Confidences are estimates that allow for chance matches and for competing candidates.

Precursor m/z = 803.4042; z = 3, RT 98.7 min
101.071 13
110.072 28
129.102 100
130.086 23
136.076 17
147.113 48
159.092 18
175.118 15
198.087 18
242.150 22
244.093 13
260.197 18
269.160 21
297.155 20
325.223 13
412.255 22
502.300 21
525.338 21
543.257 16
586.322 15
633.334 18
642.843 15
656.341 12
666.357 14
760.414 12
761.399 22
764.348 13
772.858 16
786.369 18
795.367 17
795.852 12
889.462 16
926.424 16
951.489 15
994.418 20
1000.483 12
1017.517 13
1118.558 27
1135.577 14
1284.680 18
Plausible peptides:
  [Acetyl]-GPVKPTGGPGGGGTQTQQQMNQLK | 90%
Modifications: acetylation on the N-terminus | Matched intensity: 43% | Source protein: Probable ATP-dependent RNA helicase DDX6 (DDX6, P26196) | Organism: Homo sapiens | Measured neutral mass: 2407.191 Da | Residues whose order the peaks leave open: G1-Q15, N21-Q22
Marked peaks: 129.102: y1-H2O; 147.113: y1; 1118.558: y9; 130.086: y1-NH3; 761.399: y6; 502.300: y4; 260.197: y2; 633.334: y5; 889.462: y7; 1017.517: y8; 101.071: immonium Q; 325.223: internal PVK; 1000.483: y8-NH3

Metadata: Taxon: Homo sapiens. Sample conditions: material: cell line; strain: KURAMOCHI. Proteolysis: trypsin. MS2 fragmentation method: HCD.